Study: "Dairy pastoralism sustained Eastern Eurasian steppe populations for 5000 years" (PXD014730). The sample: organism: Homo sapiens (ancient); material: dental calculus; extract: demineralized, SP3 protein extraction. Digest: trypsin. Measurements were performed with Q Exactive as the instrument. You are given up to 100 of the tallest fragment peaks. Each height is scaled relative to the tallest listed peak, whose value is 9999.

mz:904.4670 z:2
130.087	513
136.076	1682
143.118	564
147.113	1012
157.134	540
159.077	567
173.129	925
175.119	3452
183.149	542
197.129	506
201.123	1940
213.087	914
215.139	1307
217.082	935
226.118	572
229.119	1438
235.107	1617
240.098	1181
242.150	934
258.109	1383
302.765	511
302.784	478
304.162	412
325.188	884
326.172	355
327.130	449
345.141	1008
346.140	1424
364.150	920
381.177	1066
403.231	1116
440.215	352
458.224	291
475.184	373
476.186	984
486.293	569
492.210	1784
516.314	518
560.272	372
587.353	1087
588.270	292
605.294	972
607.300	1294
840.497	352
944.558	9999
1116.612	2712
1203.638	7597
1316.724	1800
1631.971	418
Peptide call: FSEQISGDPFIALVER (0.99)
Mods: none | Formula: C82H126N20O26 | Share of listed intensity explained: 75% | Bonds covered: 11 of 15
Peak labels: internal IS-CO at 173.129, y1 at 175.119, internal IS at 201.123, internal DP at 213.087, internal SE at 217.082, internal VE at 229.119, b2 at 235.107, internal EQ-H2O at 240.098, internal QI at 242.150, internal EQ at 258.109, y2 at 304.162, internal SEQ-H2O at 327.130, internal SEQ at 345.141, b3-H2O at 346.140, b3 at 364.150, y3 at 403.231, internal SEQI at 458.224, b4-NH3 at 475.184, b4 at 492.210, y4 at 516.314, y5 at 587.353, b5-NH3 at 588.270, b5 at 605.294, y8 at 944.558, y10 at 1116.612, y11 at 1203.638, y12 at 1316.724